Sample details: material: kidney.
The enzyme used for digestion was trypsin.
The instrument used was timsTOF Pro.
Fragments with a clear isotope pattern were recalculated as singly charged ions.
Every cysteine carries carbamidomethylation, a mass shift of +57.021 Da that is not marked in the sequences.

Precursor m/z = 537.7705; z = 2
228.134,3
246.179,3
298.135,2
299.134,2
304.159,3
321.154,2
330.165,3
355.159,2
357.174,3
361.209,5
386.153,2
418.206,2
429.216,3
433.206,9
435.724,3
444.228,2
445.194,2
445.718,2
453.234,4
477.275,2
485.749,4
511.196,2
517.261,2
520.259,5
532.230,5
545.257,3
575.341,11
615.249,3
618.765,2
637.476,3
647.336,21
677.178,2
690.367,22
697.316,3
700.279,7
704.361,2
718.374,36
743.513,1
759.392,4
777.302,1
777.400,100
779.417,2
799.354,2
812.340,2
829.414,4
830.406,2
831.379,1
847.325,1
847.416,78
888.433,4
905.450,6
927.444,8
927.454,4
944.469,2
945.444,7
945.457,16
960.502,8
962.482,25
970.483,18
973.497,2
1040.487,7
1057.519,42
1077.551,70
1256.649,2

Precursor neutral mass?
Subtract 1.00728 from the m/z and multiply the result by 2: 1073.526 Da.

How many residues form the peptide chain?
Residues: 8.

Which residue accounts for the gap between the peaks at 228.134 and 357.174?
The peaks are 129.040 apart, matching glutamate (E) with residue mass 129.043.

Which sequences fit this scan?
* NLEAK(+86.04)EER [0.90]

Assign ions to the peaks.
228.134 → b2
304.159 → y2
357.174 → b3
433.206 → y3
647.336 → y4
718.374 → y5
829.414 → y6-H2O
847.416 → y6
960.502 → y7

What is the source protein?
Periplakin (Ppl, Q9R269), residues 260 to 267.

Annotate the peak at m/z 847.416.
The ion y6 accounts for m/z 847.416: the last 6 residues (EAKEER), charge 1+.

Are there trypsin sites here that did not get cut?
The peptide contains none.

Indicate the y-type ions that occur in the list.
y2, y3, y4, y5, y6 and y7.